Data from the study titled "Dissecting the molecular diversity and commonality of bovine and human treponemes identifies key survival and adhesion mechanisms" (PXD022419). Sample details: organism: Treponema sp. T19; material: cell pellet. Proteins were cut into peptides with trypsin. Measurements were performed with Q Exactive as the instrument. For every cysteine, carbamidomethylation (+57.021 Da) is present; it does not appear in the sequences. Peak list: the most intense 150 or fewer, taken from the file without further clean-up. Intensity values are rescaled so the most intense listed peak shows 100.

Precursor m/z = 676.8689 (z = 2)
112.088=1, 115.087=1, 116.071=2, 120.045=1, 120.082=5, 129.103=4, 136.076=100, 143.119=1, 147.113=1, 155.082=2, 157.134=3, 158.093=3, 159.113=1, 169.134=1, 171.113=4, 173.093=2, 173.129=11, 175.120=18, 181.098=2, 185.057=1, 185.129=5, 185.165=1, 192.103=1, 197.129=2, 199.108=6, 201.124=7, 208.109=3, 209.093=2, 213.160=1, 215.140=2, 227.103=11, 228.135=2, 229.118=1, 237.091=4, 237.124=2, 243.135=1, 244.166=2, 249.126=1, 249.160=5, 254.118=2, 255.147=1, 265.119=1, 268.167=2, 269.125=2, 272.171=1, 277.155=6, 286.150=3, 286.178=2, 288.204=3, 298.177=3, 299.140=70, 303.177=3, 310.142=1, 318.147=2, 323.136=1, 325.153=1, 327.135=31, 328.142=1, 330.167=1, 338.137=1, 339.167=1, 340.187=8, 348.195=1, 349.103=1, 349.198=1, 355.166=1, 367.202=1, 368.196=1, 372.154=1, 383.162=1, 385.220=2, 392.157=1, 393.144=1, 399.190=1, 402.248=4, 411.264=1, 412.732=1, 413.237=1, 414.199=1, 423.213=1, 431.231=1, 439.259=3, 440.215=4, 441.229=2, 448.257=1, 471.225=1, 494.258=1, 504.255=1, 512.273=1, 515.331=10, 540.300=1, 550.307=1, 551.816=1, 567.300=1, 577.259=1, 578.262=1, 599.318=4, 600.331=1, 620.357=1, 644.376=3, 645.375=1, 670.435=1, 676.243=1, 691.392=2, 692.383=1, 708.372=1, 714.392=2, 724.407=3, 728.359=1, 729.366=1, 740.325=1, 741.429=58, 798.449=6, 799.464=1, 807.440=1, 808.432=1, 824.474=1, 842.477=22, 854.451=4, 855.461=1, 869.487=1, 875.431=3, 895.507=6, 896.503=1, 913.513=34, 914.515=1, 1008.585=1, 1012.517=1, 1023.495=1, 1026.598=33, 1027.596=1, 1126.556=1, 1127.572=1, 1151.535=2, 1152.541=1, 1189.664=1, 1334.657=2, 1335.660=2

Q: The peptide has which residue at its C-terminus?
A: Arginine, i.e. R.

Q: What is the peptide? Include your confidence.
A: YYLATPEIVQR 99%

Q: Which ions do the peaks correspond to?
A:
136.08 → Y immonium
299.14 → a2
741.43 → y6
913.51 → y8
1026.60 → y9
327.14 → b2
842.48 → y7
175.12 → y1
227.10 → internal PE
515.33 → y4
340.19 → internal PEI
199.11 → internal TP
895.51 → y8-H2O
277.16 → internal YL
185.13 → internal LA
249.16 → internal YL-CO
171.11 → internal TP-CO
402.25 → y3
440.22 → b3
644.38 → y5
724.41 → y6-NH3
439.26 → internal PEIV
286.15 → y2-NH3
157.13 → internal LA-CO
303.18 → y2
158.09 → y1-NH3
385.22 → y3-NH3
173.09 → internal AT
155.08 → internal AT-H2O
228.14 → internal VQ
209.09 → internal PE-H2O
215.14 → internal EI-CO
268.17 → internal LAT-H2O
181.10 → internal TP-H2O
286.18 → internal LAT
112.09 → R-NH3 immonium
914.52 → y8 iso1
1189.66 → y10
448.26 → y8-H2O++
896.50 → y8-H2O iso1
1008.59 → y9-H2O
243.14 → internal EI
213.16 → internal IV
185.17 → internal IV-CO
645.38 → y5 iso1
348.20 → internal YLA
412.73 → y7-H2O++
399.19 → internal ATPE
349.20 → internal YLA iso1
1027.60 → y9 iso1

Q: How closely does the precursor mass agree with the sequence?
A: m/z (calc) = 676.8641; error = +7.1 ppm.

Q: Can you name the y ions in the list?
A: y1, y2, y3, y4, y5, y6, y7, y8, y9 and y10.

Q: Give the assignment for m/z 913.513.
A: The ion y8 accounts for m/z 913.513: the last 8 residues (ATPEIVQR), charge 1+.